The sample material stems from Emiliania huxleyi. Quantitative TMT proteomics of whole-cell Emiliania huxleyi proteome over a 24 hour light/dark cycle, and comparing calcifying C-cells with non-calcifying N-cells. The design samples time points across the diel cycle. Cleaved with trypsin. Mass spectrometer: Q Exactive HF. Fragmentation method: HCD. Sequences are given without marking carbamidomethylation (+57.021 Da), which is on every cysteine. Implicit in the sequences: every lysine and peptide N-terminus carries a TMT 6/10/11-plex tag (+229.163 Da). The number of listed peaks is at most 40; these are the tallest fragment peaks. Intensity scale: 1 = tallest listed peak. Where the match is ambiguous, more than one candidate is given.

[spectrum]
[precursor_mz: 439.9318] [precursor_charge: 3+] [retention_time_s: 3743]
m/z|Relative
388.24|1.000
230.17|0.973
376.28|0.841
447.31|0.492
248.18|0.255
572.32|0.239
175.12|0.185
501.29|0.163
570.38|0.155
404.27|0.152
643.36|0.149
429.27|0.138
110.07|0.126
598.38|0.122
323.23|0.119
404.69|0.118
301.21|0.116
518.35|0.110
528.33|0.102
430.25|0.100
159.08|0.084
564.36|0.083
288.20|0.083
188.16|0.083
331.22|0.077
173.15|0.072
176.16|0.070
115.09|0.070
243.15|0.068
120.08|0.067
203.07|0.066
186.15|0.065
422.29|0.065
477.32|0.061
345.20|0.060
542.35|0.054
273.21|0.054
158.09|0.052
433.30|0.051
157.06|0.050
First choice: TGPLSDAAK
Estimated confidence: very high
Modifications: only the fixed ones; Matched intensity: 54%; Bond coverage: 6 of 8; Organism: Emiliania huxleyi; Order not shown by the fragments: P3-L4, S5-D6
Annotation:
230.17 → intact tag
331.22 → b(1)
376.28 → y(1)
388.24 → b(2)
447.31 → y(2)
518.35 → y(3)
570.38 → a(4)
598.38 → b(4)